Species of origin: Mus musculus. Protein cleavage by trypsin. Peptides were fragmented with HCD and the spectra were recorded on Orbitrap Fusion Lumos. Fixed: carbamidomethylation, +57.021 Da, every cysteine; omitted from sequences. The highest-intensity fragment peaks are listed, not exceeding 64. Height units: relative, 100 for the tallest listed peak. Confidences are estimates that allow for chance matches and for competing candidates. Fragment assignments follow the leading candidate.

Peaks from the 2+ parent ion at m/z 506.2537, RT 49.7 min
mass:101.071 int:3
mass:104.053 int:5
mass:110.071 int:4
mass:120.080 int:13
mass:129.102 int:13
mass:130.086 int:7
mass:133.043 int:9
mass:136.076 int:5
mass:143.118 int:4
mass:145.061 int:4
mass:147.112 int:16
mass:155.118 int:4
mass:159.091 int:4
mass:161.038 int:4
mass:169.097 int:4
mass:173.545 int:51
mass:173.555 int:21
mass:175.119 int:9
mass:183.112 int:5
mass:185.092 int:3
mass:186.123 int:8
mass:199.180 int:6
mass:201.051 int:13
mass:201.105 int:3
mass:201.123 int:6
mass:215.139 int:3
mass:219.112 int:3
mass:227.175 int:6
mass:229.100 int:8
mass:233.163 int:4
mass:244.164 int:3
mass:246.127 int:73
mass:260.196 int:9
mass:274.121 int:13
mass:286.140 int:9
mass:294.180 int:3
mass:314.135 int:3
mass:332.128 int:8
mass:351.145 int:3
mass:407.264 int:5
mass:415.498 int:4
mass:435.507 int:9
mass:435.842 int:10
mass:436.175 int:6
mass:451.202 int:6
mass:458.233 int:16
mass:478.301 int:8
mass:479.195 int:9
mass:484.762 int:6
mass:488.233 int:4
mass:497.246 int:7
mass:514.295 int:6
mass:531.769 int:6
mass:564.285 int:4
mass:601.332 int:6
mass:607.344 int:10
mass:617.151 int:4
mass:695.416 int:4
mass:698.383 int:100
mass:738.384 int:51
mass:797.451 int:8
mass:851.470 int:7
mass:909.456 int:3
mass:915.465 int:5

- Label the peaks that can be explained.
  147.112 is y(1) +K, 260.196 is y(2) +I, 407.264 is y(3) +F, 478.301 is y(4) +A, 607.344 is y(5) +E, 738.384 is y(6) +M, 851.470 is y(7) +I, 274.121 is b(2) +CI, 129.102 is y(1)-H2O, 130.086 is y(1)-NH3, 133.043 is a(1), 246.127 is a(2), 497.246 is p-H2O++, 332.128 is int(MEA), 479.195 is int(MEAF), 104.053 is imm(M), 120.080 is imm(F)

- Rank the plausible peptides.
  - CIMEAFIK 99%

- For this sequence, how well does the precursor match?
  m/z (calc) = 506.2537; error = -0.1 ppm.